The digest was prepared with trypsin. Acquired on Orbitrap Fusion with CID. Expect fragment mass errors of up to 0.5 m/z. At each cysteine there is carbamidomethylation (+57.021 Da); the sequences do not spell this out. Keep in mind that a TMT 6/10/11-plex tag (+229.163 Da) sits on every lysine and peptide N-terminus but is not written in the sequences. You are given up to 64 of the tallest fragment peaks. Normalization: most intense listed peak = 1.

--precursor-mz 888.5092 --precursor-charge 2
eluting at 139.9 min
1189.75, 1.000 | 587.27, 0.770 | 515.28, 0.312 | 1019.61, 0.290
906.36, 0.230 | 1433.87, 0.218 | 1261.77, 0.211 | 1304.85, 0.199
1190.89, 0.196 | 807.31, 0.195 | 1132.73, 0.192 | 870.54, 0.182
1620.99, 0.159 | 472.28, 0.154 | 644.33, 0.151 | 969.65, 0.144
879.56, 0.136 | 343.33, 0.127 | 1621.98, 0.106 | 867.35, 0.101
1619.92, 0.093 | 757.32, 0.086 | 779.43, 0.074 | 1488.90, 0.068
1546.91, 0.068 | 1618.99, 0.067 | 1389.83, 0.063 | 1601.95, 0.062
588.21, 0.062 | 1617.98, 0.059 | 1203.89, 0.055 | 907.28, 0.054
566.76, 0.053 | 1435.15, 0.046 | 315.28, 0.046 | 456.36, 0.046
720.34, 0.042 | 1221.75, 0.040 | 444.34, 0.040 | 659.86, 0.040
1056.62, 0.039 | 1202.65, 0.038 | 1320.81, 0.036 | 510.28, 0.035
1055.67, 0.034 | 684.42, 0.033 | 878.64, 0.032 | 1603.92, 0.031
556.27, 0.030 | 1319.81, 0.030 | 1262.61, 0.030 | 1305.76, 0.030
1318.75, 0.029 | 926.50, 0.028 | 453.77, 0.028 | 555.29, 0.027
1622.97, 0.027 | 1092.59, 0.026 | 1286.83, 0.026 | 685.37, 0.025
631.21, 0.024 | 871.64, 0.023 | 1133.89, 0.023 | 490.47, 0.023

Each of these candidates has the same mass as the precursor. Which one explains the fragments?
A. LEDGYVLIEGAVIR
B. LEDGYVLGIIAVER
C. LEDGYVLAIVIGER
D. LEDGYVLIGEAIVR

Candidate A. Matched b and y ions per candidate: 21 for A, 16 for B, 17 for C and 18 for D.

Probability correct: 0.99
Peak labels: 315.28 [a1], 343.33 [b1], 444.34 [a2], 472.28 [b2], 515.28 [y5], 587.27 [b3], 588.21 [b3 isotope], 644.33 [y6 or b4], 757.32 [y7], 779.43 [a5], 807.31 [b5], 870.54 [y8], 871.64 [y8 isotope], 878.64 [a6], 879.56 [precursor-H2O^2+], 906.36 [b6], 907.28 [b6 isotope], 969.65 [y9], 1019.61 [b7], 1132.73 [y10 or b8], 1189.75 [y11], 1190.89 [y11 isotope], 1261.77 [b9], 1262.61 [b9 isotope], 1286.83 [y12-H2O], 1304.85 [y12], 1305.76 [y12 isotope], 1318.75 [b10], 1319.81 [b10 isotope], 1389.83 [b11], 1433.87 [y13], 1488.90 [b12], 1601.95 [b13]